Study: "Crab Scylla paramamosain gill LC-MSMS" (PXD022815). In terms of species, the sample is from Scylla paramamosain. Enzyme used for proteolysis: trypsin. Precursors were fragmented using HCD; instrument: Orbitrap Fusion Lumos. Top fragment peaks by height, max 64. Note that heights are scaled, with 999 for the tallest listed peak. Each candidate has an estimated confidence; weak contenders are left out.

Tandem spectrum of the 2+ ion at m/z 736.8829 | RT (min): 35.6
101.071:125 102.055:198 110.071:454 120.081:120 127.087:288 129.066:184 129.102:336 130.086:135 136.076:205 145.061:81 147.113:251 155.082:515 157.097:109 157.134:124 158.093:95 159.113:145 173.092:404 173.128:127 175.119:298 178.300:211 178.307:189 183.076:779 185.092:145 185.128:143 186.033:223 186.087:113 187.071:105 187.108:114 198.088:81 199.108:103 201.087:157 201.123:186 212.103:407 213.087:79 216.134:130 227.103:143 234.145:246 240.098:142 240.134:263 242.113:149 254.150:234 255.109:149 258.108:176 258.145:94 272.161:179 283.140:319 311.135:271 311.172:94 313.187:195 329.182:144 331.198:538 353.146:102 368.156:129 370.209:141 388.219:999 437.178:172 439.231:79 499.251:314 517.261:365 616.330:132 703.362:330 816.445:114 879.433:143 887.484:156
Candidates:
  EAGAGSLAISVEGPSK - very strong, 99%
Modified residues: none
Theoretical neutral mass: 1471.7518 Da
Precursor error: -0.4 ppm
Backbone bonds with an ion: 11 of 15
Precursor neutral mass: 1471.751 Da
Order not shown by the fragments: E1-A2, A4-L7
Identified fragments: y1+ (147.113), y2+ (234.145), y3+ (331.198), y4+ (388.219), y5+ (517.261), y6+ (616.330), y7+ (703.362), y8+ (816.445), y9+ (887.484), b2+ (201.087), b3+ (258.108), y1-H2O+ (129.102), y1-NH3+ (130.086), y2-H2O+ (216.134), y3-H2O+ (313.187), y4-H2O+ (370.209), y5-H2O+ (499.251), b2-H2O+ (183.076), b3-H2O+ (240.098), b4-H2O+ (311.135), b5-H2O+ (368.156), a1+ (102.055), a2+ (173.092), int. AG-CO (101.071), int. GP-CO (127.087), int. AG (129.066), int. GS (145.061), int. GP (155.082), int. PS-CO (157.097), int. LA-CO (157.134), int. SV-CO (159.113), int. SL-CO (173.128), int. PS (185.092), int. LA (185.128), int. GAG (186.087), int. EG (187.071), int. SV (187.108), int. SL (201.123), int. GSL-H2O (240.134), int. GPS (242.113), int. SLA-H2O (254.150), int. GSL (258.145), int. SLA (272.161), int. AGSL (329.182)